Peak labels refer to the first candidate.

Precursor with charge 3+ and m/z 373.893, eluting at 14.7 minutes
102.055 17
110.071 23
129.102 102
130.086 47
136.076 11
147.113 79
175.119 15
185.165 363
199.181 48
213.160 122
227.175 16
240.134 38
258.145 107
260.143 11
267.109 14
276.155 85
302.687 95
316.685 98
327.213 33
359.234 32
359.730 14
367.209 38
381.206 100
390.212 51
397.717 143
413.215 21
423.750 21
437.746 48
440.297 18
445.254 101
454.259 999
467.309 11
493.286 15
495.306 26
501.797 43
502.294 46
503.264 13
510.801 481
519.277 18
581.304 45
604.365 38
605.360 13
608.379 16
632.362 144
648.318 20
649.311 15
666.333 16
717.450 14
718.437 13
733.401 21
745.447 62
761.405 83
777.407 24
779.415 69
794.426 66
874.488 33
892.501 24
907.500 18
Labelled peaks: 147.11 y1; 276.16 y2; 413.22 y3; 581.30 y5; 794.43 y7; 397.72 y7++; 454.26 y8++; 510.80 y9++; 213.16 b2; 129.10 y1-H2O; 130.09 y1-NH3; 258.15 y2-H2O; 777.41 y7-NH3; 445.25 y8-H2O++; 501.80 y9-H2O++; 185.17 a2; 199.18 internal LL-CO; 227.18 internal LL; 267.11 internal HE; 327.21 internal LGR; 440.30 internal LLGR; 102.06 immonium E; 110.07 immonium H; 502.29 y9-H2O++ M+1
Match: VLLGRPAHEK, secure
Share of listed intensity explained: 71%; Precursor neutral mass: 1118.657 Da; Residues the ladder does not order: G4-R5, P6-A7

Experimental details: Experimental condition: run type: standard. The fragmentation method was HCD. The sample consists of synthetic peptides.